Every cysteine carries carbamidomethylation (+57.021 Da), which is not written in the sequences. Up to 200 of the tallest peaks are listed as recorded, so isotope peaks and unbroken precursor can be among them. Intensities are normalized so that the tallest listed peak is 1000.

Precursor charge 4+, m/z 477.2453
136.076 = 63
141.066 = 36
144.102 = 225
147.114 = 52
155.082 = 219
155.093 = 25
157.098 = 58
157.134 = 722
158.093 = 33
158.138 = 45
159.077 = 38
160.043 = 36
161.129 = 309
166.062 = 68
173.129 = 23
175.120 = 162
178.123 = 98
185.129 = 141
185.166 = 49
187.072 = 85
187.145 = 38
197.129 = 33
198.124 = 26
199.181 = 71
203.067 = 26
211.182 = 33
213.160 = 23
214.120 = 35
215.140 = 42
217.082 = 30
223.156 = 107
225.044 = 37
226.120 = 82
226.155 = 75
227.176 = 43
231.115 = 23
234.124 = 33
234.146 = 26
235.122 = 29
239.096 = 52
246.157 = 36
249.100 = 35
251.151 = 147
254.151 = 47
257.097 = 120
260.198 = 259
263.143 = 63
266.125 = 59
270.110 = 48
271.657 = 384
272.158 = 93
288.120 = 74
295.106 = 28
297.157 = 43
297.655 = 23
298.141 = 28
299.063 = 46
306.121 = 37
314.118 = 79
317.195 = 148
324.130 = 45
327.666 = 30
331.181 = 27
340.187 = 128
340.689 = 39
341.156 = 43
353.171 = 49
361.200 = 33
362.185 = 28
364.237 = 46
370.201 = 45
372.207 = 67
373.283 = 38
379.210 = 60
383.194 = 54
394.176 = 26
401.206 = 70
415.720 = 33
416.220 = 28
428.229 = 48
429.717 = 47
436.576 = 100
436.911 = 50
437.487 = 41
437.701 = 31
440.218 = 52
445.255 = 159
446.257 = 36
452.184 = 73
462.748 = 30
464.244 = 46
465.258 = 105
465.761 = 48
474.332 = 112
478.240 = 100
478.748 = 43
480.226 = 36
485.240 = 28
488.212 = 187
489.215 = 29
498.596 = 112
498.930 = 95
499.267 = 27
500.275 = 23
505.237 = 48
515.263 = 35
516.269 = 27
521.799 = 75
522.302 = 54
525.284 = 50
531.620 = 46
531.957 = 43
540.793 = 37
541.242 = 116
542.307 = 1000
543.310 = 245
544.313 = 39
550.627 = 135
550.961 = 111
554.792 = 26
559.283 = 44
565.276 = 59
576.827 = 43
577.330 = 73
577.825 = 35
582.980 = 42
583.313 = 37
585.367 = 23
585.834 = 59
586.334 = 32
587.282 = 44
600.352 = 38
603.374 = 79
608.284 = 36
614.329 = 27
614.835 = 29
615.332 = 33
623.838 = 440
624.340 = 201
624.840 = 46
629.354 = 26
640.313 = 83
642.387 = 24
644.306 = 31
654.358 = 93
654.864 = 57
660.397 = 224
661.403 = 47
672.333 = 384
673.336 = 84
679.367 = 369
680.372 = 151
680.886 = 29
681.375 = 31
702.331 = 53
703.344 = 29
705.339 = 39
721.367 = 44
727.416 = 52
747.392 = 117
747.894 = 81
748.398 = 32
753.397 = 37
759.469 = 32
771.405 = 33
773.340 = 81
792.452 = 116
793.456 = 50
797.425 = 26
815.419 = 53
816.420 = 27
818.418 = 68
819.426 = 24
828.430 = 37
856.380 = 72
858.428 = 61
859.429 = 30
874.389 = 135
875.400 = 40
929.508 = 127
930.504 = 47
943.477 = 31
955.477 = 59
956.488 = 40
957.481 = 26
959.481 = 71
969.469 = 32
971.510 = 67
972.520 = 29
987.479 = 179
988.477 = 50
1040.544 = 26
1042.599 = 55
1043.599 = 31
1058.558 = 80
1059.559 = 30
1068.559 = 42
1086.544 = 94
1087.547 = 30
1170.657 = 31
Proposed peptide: (fo)-MPGVGEHQIHIHPQAAR - 75%; alternatively none of these - 25%
Precursor neutral mass: 1904.952 Da
Assigned peaks: 158.09 = y1-NH3; 160.04 = b1; 175.12 = y1; 214.12 = internal GVG; 246.16 = y2; 254.15 = internal PGV; 257.10 = b2; 263.14 = y5-NH3(2+); 271.66 = y5(2+); 272.16 = y5(2+) 13C; 297.16 = internal PQA; 306.12 = internal GEH-H2O; 314.12 = b3; 317.20 = y3; 324.13 = internal GEH; 340.19 = y6(2+); 340.69 = y6(2+) 13C; 364.24 = internal IHI; 379.21 = internal HQI; 428.23 = y4-NH3; 436.58 = y11(3+); 436.91 = y11(3+) 13C; 437.49 = y16(4+); 440.22 = internal PGVGE; 445.26 = y4; 446.26 = y4 13C; 465.26 = y8(2+); 465.76 = y8(2+) 13C; 480.23 = b9-H2O(2+); 498.60 = y13(3+); 498.93 = y13(3+) 13C; 499.27 = y13(3+) 13C2; 516.27 = internal HQIH; 521.80 = y9(2+); 522.30 = y9(2+) 13C; 525.28 = y5-NH3; 531.62 = y14(3+); 531.96 = y14(3+) 13C; 542.31 = y5; 543.31 = y5 13C; 544.31 = y5 13C2; 550.63 = y15(3+); 550.96 = y15(3+) 13C; 582.98 = y16(3+); 583.31 = y16(3+) 13C; 585.83 = y10(2+); 586.33 = y10(2+) 13C; 654.36 = y11(2+); 654.86 = y11(2+) 13C; 679.37 = y6; 680.37 = y6 13C; 681.38 = y6 13C2; 747.39 = y13(2+); 747.89 = y13(2+) 13C; 748.40 = y13(2+) 13C2; 792.45 = y7; 793.46 = y7 13C; 929.51 = y8; 930.50 = y8 13C; 1042.60 = y9; 1043.60 = y9 13C; 1170.66 = y10

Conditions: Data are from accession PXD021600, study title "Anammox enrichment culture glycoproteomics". The study covers Candidatus Kuenenia stuttgartensis and Candidatus Brocadia sapporoensis. Sample conditions: material: enrichment culture biomass. Digestion of the proteins employed trypsin. Mass spectrometer: Q Exactive. Fragmentation method: HCD.